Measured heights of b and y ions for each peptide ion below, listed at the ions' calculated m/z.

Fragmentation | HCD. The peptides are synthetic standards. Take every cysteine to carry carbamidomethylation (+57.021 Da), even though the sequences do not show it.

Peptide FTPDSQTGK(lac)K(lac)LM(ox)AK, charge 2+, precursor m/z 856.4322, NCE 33
147.113 329 y1
218.150 999 y2
249.123 269 b2
365.185 443 y3
478.269 447 y4
678.385 399 y5
732.374 720 y12 2+
878.502 96 y6
935.523 648 y7
1036.571 808 y8
1164.629 88 y9
1251.661 267 y10
1366.688 221 y11
1463.741 294 y12

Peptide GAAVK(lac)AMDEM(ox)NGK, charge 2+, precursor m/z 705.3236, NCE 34
129.066 260 b2
147.113 124 y1
200.103 942 b3
204.134 85 y2
299.171 270 b4
318.177 238 y3
465.213 168 y4
499.287 95 b5
556.242 128 y9 2+
570.325 49 b6
594.255 205 y5
709.282 242 y6
840.323 587 y7
911.360 999 y8
1111.476 639 y9
1210.544 96 y10

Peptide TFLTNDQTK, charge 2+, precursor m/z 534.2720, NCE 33
147.113 55 y1
248.160 64 y2
249.123 502 b2
353.672 8 y6 2+
362.207 35 b3
376.219 80 y3
410.214 9 y7 2+
491.246 88 y4
605.289 193 y5
706.337 765 y6
819.421 999 y7
966.489 59 y8

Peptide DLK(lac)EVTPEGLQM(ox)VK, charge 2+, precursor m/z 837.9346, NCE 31
147.113 999 y1
229.118 493 b2
246.181 32 y2
393.217 158 y3
428.227 26 b7 2+
429.234 959 b3
459.242 156 y8 2+
521.275 164 y4
558.277 504 b4
691.381 93 y6
758.393 101 b6
855.446 97 b7
917.476 810 y8
984.488 54 b8
1018.524 407 y9
1041.510 62 b9
1117.592 237 y10
1154.594 18 b10
1246.635 229 y11
1429.688 46 b12

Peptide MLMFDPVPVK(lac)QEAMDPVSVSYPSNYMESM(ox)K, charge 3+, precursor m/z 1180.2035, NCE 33
147.113 550 y1
294.148 400 y2
381.180 999 y3
510.223 345 y4
1137.546 915 b20 2+
1304.584 582 y22 2+
1368.142 209 b24 2+
1579.715 204 b27 2+

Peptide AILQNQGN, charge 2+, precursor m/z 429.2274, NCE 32
133.061 941 y1
185.128 999 b2
190.082 266 y2
298.213 184 b3
318.141 98 y3
426.271 75 b4
432.184 195 y4
540.314 51 b5
560.242 42 y5
668.373 70 b6
673.326 57 y6
725.394 37 b7